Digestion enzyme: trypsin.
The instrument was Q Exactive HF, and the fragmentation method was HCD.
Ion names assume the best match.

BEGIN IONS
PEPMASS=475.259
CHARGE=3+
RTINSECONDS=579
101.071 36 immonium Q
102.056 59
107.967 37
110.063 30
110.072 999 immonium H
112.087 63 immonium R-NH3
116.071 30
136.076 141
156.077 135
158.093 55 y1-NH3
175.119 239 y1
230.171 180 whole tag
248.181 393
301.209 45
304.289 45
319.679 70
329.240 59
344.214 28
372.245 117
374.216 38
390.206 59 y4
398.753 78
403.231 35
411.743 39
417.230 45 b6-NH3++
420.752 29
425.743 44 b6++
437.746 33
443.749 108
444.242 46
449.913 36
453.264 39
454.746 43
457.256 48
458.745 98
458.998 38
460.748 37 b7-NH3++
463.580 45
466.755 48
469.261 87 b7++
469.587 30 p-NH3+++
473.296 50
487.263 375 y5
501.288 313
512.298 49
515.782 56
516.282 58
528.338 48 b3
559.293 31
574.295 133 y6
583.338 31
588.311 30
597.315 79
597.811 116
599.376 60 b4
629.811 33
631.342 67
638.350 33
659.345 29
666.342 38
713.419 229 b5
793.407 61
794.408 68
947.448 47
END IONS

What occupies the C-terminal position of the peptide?
That is arginine (R).

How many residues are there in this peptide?
Peptide length = 12 residues.

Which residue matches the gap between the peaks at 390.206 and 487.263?
A residue mass of 97.053, that of proline (P), matches the observed gap of 97.057.

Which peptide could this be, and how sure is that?
[+229.1629]-QGLANHSPGASR
Assignment confidence: 99%

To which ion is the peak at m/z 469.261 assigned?
The peak at m/z 469.261 is assigned to b7++, which represents the first 7 residues (QGLANHS), charge 2+.